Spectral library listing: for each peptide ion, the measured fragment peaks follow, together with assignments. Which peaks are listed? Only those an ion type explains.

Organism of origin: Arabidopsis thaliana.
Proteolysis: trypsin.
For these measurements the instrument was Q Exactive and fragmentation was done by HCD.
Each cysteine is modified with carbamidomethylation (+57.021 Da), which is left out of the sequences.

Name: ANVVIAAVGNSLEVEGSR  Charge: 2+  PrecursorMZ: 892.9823
175.12 8 y_1
186.09 21 b_2
285.16 37 b_3
319.17 9 y_3
356.23 4 a_4
367.20 4 b_4-NH3
384.22 34 b_4
448.21 11 y_4
469.31 5 a_5
497.31 18 b_5
547.28 9 y_5
551.32 6 b_6-NH3
568.35 15 b_6
622.35 9 b_7-NH3
639.38 24 b_7
676.33 6 y_6
721.43 6 b_8-NH3
738.45 17 b_8
789.41 5 y_7
795.47 4 b_9
876.44 8 y_8
884.47 5 p-NH3²⁺
990.49 19 y_9
1030.48 9 y_10-NH3
1047.51 100 y_10
1129.55 4 y_11-NH3
1146.58 45 y_11
1217.61 45 y_12
1271.63 5 y_13-NH3
1288.65 62 y_13
1401.73 35 y_14
1500.80 7 y_15
Match confidence: very high, 99%

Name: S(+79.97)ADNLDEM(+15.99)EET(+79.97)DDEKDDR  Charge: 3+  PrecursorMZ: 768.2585
175.12 26 y_1
200.14 16 internal NL-CO
228.13 12 internal NL
239.04 8 b_2
256.09 100 b_3-H3PO4
290.15 36 y_2
370.14 39 b_4-H3PO4
405.17 10 y_3
483.22 23 b_5-H3PO4
488.20 9 y_8-H3PO4²⁺
581.20 9 b_5
598.25 8 b_6-H3PO4
617.25 10 y_10-H3PO4²⁺
657.23 8 y_10-H2O²⁺
662.31 12 y_5
690.77 12 y_11-H3PO4²⁺
691.26 14 y_11-H3PO4²⁺ iso1
735.60 95 p-H3PO4³⁺
739.75 15 y_11²⁺
740.25 15 y_11²⁺ iso1
755.29 10 y_12-H3PO4²⁺
777.33 13 y_6
795.27 17 y_12-H2O²⁺
804.28 16 y_12²⁺
812.80 29 y_13-H3PO4²⁺
861.79 82 y_13²⁺
869.34 10 y_14-H3PO4²⁺
869.84 13 y_14-H3PO4²⁺ iso1
892.37 11 y_7
918.33 36 y_14²⁺
926.36 23 y_15-H3PO4²⁺
966.84 11 y_15-NH3²⁺
975.35 52 y_15²⁺
1032.87 15 y_16²⁺
Match confidence: very high, 99%

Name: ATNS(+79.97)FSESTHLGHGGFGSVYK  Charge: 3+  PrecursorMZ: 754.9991
173.09 36 b_2
310.18 29 y_2
356.16 19 b_4-H3PO4
503.22 15 b_5-H3PO4
561.29 18 y_11²⁺
697.64 19 y_19³⁺
722.34 91 p-H3PO4³⁺
723.86 36 y_14²⁺
731.32 24 y_20³⁺
748.99 43 p-H2O³⁺
749.33 80 p-NH3³⁺
788.39 33 y_15²⁺
814.40 22 y_8
831.90 100 y_16²⁺
905.43 37 y_17²⁺
939.94 43 y_18-H3PO4²⁺
988.94 12 y_18²⁺
996.97 41 y_19-H3PO4²⁺
1008.49 28 y_10
1121.57 17 y_11
Match confidence: very high, 99%

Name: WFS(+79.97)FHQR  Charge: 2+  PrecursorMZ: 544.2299
120.08 5 immonium F
159.09 54 immonium W
175.12 9 y_1
303.18 13 y_2
306.16 16 a_2
328.67 48 y_5-H3PO4²⁺
334.15 7 b_2
377.65 3 y_5²⁺
402.20 18 y_6-H3PO4²⁺
403.18 4 b_3-H3PO4
440.24 11 y_3
451.19 2 y_6²⁺
495.24 100 p-H3PO4²⁺
501.15 2 b_3
535.72 22 p-NH3²⁺
550.25 2 b_4-H3PO4
587.31 17 y_4
656.33 31 y_5-H3PO4
687.30 2 b_5-H3PO4
754.30 17 y_5
803.39 41 y_6-H3PO4
815.36 2 b_6-H3PO4
901.37 4 y_6
Match confidence: very high, 99%

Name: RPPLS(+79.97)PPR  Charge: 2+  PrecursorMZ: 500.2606
112.09 1 immonium R-NH3
157.11 5 y_1-H2O
175.12 3 y_1
254.16 3 b_2
351.21 1 b_3
369.22 18 y_3
373.22 1 y_7-H3PO4²⁺
451.27 100 p-H3PO4²⁺
491.25 4 p-H2O²⁺
533.32 17 b_5-H3PO4
648.38 2 y_6-H3PO4
745.44 4 y_7-H3PO4
746.36 1 y_6
843.41 2 y_7
Match confidence: very high, 99%

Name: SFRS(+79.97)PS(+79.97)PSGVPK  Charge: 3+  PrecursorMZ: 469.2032
147.11 6 y_1
196.11 2 b_3²⁺
207.11 19 a_2
226.16 7 y_2-H2O
235.11 3 b_2
244.17 33 y_2
292.67 24 y_6²⁺
341.18 3 internal PSGV
362.64 14 b_6-H3PO4²⁺
391.21 1 b_3
400.26 6 y_4
411.17 2 b_7-H3PO4²⁺
424.70 2 y_8²⁺
436.54 100 p-H3PO4³⁺
454.69 2 b_8-H3PO4²⁺
460.23 5 b_4-H3PO4
483.20 4 b_9-H3PO4²⁺
487.29 10 y_5
532.73 6 b_10-H3PO4²⁺
537.26 11 y_10-H3PO4²⁺
558.21 4 b_4
584.34 15 y_6
586.25 5 y_10²⁺
610.80 2 y_11-H3PO4²⁺
611.30 2 y_11-H3PO4²⁺ iso1
724.28 16 b_6-H3PO4
965.39 2 b_9-H3PO4
Match confidence: very high, 99%